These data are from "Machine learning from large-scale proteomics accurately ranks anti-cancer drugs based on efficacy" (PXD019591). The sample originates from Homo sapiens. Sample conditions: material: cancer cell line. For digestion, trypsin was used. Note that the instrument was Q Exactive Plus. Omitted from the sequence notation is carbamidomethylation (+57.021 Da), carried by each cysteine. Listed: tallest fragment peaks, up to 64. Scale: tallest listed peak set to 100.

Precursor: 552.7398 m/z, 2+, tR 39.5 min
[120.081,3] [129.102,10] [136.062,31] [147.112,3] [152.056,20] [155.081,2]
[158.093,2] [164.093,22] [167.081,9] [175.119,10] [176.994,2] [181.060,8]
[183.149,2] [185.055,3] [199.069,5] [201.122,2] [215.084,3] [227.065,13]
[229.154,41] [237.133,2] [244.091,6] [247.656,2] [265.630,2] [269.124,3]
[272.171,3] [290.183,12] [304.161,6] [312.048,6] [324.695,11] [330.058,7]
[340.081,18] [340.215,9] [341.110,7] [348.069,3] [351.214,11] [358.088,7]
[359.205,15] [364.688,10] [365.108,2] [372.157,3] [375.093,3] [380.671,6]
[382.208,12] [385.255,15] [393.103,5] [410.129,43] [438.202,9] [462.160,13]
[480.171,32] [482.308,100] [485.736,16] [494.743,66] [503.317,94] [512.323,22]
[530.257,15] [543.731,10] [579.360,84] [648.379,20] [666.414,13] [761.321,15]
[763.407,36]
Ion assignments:
y2 +PI 229.15
y3 +R 385.26
y4 +P 482.31
y5 +P 579.36
y5²⁺ 290.18
b2 +QD 244.09
y6-H3PO4 648.38
y6-H3PO4²⁺ 324.70
y7-H3PO4 763.41
y7-H3PO4²⁺ 382.21
b2-NH3 227.07
b3-H2O 341.11
b8-H3PO4²⁺ 438.20
precursor-H2O²⁺ 543.73
internal PPR 351.21
Sequences that fit: {"QDDS[Phospho]PPRPI": "very high"}
Modified residues: phosphorylation on S4; Elemental formula: C43H70N13O19P; Monoisotopic mass: 1103.4649 Da; Mass error: +0.2 ppm; Explained intensity: 40%; From protein: GPALPP motifs-containing protein 1 (GPALPP1, Q8IXQ4); Protein's organism: Homo sapiens; Neutral mass: 1103.465 Da; Peptide ends: one end was not made by the enzyme